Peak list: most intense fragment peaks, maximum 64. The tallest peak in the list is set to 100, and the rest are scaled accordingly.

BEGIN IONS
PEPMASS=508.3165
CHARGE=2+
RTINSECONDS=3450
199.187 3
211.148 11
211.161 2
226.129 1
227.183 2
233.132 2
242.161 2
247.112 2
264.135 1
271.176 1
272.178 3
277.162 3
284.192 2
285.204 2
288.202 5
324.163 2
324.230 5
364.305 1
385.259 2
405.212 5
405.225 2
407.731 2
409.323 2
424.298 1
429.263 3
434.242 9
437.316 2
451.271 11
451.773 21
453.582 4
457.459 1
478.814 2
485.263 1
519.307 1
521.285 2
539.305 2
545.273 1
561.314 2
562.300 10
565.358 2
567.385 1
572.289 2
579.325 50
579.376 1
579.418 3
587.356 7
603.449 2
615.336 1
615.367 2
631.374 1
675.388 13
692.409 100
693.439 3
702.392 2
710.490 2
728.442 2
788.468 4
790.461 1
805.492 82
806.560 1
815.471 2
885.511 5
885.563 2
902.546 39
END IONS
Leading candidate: LPLLQYLR
Confidence: 99%
Mods: none
Formula: C49H82N12O11
Calculated mass: 1014.6226 Da
Error: -4.1 ppm
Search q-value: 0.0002
Observed mass: 1014.618 Da
Residues whose order the peaks leave open: L7-R8
Interpreted peaks: 271.176 [y2-NH3], 288.202 [y2], 324.230 [b3], 405.212 [int(LQY)], 434.242 [y3-NH3], 437.316 [b4], 451.271 [y3], 451.773 [y7^2+], 561.314 [y4-H2O], 562.300 [y4-NH3], 579.325 [y4], 675.388 [y5-NH3], 692.409 [y5], 728.442 [b6], 788.468 [y6-NH3], 805.492 [y6], 885.511 [y7-NH3], 902.546 [y7]

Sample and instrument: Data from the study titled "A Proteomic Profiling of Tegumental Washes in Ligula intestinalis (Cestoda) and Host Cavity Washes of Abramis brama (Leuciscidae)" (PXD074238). Conditions of this sample: extract: PBS wash with protease inhibitors. Proteolytic enzyme: trypsin. MS/MS acquired on timsTOF Pro.